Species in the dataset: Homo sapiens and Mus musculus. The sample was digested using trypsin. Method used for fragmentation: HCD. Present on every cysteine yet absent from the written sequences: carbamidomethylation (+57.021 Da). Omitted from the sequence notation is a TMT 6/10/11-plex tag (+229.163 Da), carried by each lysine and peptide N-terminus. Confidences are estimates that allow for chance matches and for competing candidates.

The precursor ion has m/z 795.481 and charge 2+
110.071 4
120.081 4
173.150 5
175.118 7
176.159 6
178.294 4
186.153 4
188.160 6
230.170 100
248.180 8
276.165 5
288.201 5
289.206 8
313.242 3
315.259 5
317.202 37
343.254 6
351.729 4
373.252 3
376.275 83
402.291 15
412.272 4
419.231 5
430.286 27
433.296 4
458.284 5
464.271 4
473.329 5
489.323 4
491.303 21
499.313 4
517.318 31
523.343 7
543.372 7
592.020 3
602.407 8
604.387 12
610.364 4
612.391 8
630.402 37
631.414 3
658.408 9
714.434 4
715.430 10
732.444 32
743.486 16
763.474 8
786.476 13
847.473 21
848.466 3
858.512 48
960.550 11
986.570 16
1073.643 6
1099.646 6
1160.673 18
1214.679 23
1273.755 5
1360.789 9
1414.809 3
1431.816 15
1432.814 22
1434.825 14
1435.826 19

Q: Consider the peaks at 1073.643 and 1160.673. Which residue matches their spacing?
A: The step is 87.030; serine (S) has residue mass 87.032 and matches it.

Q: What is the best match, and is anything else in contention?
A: SISLLDQLDK (confident)

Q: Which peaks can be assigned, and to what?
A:
230.17,whole tag
376.28,y1
858.51,b6
317.20,b1
630.40,b4
732.44,y4
517.32,b3
430.29,b2
1214.68,b9
847.47,y5
491.30,y2
1160.67,y8
986.57,b7
743.49,b5
402.29,a2
786.48,prec-H2O++
604.39,y3
960.55,y6
289.21,a1
602.41,a4
612.39,b4-H2O
1099.65,b8
1073.64,y7
1273.76,y9
412.27,b2-H2O
714.43,y4-H2O
489.32,a3

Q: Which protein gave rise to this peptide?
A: Nucleolar protein 56 (NOP56, O00567, Homo sapiens), residues 171 to 180 (not unique: other genes encoding it, 1).

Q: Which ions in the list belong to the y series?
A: y1, y2, y3, y4, y5, y6, y7, y8 and y9.